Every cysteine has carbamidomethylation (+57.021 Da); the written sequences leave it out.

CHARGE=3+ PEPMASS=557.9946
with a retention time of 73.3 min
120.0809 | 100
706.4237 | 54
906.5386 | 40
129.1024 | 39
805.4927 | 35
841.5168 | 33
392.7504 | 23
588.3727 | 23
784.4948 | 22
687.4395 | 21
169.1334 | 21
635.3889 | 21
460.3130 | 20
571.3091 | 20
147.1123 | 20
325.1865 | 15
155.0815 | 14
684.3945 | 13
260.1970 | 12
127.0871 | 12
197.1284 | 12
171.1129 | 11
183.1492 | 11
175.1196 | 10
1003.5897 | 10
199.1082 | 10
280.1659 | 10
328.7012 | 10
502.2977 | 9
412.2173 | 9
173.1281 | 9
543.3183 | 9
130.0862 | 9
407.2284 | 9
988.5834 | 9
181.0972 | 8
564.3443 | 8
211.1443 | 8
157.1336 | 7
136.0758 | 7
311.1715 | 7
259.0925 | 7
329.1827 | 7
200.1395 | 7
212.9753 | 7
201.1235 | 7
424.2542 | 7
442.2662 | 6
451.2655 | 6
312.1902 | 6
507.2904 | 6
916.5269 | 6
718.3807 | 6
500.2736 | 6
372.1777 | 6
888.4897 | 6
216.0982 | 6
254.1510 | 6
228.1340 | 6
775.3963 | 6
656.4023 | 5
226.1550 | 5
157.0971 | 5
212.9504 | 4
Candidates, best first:
1. IAKEEIFGPVQSILK, probability 99%
Mods: none
Molecular formula: C78H130N18O22
Precursor mass error: +0.8 ppm
Explained intensity: 64%
Bond coverage: 10 of 14
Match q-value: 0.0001
Peak identities:
y1+: 147.1123
y2+: 260.1970
y4+: 460.3130
y5+: 588.3727
y6+: 687.4395
y7+: 784.4948
y7++: 392.7504
y8+: 841.5168
y9+: 988.5834
b4+: 442.2662
b5+: 571.3091
b6+: 684.3945
b8+: 888.4897
y1-H2O+: 129.1024
y1-NH3+: 130.0862
b4-H2O+: 424.2542
b7-H2O++: 407.2284
a2+: 157.1336
a5+: 543.3183
a6+: 656.4023
GP-CO internal: 127.0871
GP internal: 155.0815
PV-CO internal: 169.1334
SI-CO internal: 173.1281
PV internal: 197.1284
AK internal: 200.1395
SI internal: 201.1235
QS internal: 216.0982
VQ internal: 228.1340
GPV internal: 254.1510
EE internal: 259.0925
AKE-H2O internal: 311.1715
PVQ internal: 325.1865
AKE internal: 329.1827
EEI internal: 372.1777
PVQS internal: 412.2173
KEEI internal: 500.2736
imm. F: 120.0809
Probably co-isolated: LPTVAAIIYR, charge 2, m/z 558.84; its peaks: y1+ 175.1196, b2+ 211.1443, b3+ 312.1902, y3+ 451.2655, y5+ 635.3889, y6+ 706.4237, y7+ 805.4927, y8+ 906.5386, y9+ 1003.5897

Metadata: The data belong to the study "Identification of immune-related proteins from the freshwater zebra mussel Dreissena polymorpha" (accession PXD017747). Taxon: Dreissena polymorpha. Digest: trypsin. The spectra were recorded on Q Exactive HF.